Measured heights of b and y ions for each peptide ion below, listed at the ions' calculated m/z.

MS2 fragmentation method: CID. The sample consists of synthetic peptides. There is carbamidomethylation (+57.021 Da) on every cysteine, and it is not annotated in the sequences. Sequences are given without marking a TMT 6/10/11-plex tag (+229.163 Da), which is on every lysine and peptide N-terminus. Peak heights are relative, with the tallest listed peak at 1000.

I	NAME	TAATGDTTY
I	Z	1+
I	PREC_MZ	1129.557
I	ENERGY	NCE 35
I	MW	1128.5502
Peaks
1. 331.218 <30> (b1)
2. 384.177 <10> (y3)
3. 402.255 <80> (b2)
4. 473.292 <150> (b3)
5. 556.225 <10> (y5)
6. 574.340 <120> (b4)
7. 631.361 <60> (b5)
8. 728.310 <50> (y7)
9. 746.388 <1000> (b6)
10. 799.347 <20> (y8)
11. 847.436 <220> (b7)
12. 948.484 <310> (b8)

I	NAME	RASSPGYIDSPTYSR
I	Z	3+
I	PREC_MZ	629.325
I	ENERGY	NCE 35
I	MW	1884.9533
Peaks
1. 229.158 <20> (b2 2+)
2. 262.151 <20> (y2)
3. 272.674 <30> (b3 2+)
4. 312.161 <30> (y5 2+)
5. 316.190 <50> (b4 2+)
6. 355.677 <20> (y6 2+)
7. 364.716 <10> (b5 2+)
8. 386.271 <30> (b1)
9. 393.227 <130> (b6 2+)
10. 413.190 <10> (y7 2+)
11. 425.214 <40> (y3)
12. 457.308 <40> (b2)
13. 469.733 <30> (y8 2+)
14. 474.759 <350> (b7 2+)
15. 526.262 <70> (y4)
16. 531.301 <280> (b8 2+)
17. 544.340 <80> (b3)
18. 551.264 <50> (y9 2+)
19. 579.775 <90> (y10 2+)
20. 588.814 <1000> (b9 2+)
21. 623.315 <250> (y5)
22. 631.372 <10> (b4)
23. 632.330 <10> (b10 2+)
24. 671.817 <20> (y12 2+)
25. 680.857 <40> (b11 2+)
26. 710.347 <720> (y6)
27. 715.333 <30> (y13 2+)
28. 728.425 <20> (b5)
29. 731.380 <100> (b12 2+)
30. 785.447 <110> (b6)
31. 812.912 <80> (b13 2+)
32. 825.374 <450> (y7)
33. 856.428 <90> (b14 2+)
34. 938.458 <110> (y8)
35. 948.510 <170> (b7)
36. 1061.594 <30> (b8)
37. 1101.521 <40> (y9)
38. 1158.543 <10> (y10)
39. 1176.621 <20> (b9)
40. 1255.595 <20> (y11)
41. 1263.653 <10> (b10)

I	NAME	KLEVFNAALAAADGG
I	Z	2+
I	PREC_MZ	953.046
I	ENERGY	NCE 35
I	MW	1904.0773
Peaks
1. 319.125 <10> (y4)
2. 390.162 <10> (y5)
3. 461.199 <10> (y6)
4. 574.283 <10> (y7)
5. 587.428 <20> (b1)
6. 630.889 <200> (b7 2+)
7. 666.408 <600> (b8 2+)
8. 700.512 <20> (b2)
9. 722.950 <1000> (b9 2+)
10. 758.469 <720> (b10 2+)
11. 793.987 <900> (b11 2+)
12. 829.555 <250> (b3)
13. 830.400 <210> (y10)
14. 887.019 <700> (b13 2+)
15. 915.530 <100> (b14 2+)
16. 928.623 <50> (b4)
17. 1075.692 <40> (b5)
18. 1076.537 <20> (y12)
19. 1189.734 <40> (b6)
20. 1260.772 <60> (b7)
21. 1331.809 <80> (b8)
22. 1444.893 <80> (b9)
23. 1515.930 <50> (b10)
24. 1586.967 <30> (b11)

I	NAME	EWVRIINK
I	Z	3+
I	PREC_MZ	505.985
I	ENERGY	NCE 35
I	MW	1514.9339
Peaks
1. 188.642 <20> (y1 2+)
2. 302.205 <20> (y3 2+)
3. 359.213 <170> (b1)
4. 376.276 <240> (y1)
5. 400.734 <490> (b4 2+)
6. 436.798 <30> (y5 2+)
7. 457.276 <90> (b5 2+)
8. 486.332 <100> (y6 2+)
9. 490.319 <640> (y2)
10. 513.819 <40> (b6 2+)
11. 545.292 <170> (b2)
12. 570.840 <120> (b7 2+)
13. 579.371 <1000> (y7 2+)
14. 603.403 <320> (y3)
15. 644.361 <290> (b3)
16. 716.487 <280> (y4)
17. 800.462 <20> (b4)

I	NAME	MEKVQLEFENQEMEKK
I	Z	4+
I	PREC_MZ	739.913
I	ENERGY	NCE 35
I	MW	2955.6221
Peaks
1. 361.211 <67> (b1)
2. 367.270 <267> (y2 2+)
3. 376.276 <267> (y1)
4. 424.259 <200> (b3 2+)
5. 473.793 <267> (b4 2+)
6. 490.253 <200> (b2)
7. 497.312 <533> (y4 2+)
8. 537.823 <667> (b5 2+)
9. 561.833 <200> (y5 2+)
10. 594.365 <467> (b6 2+)
11. 625.863 <133> (y6 2+)
12. 658.886 <1000> (b7 2+)
13. 682.884 <600> (y7 2+)
14. 732.420 <67> (b8 2+)
15. 733.534 <133> (y2)
16. 747.405 <133> (y8 2+)
17. 796.942 <267> (b9 2+)
18. 820.940 <667> (y9 2+)
19. 823.133 <267> (y14 3+)
20. 853.963 <333> (b10 2+)
21. 861.125 <333> (b15 3+)
22. 862.576 <200> (y3)
23. 885.461 <400> (y10 2+)
24. 917.992 <67> (b11 2+)
25. 942.003 <467> (y11 2+)
26. 946.580 <67> (b4)
27. 982.514 <200> (b12 2+)
28. 993.617 <133> (y4)
29. 1006.032 <133> (y12 2+)
30. 1055.566 <67> (y13 2+)
31. 1112.555 <200> (b14 2+)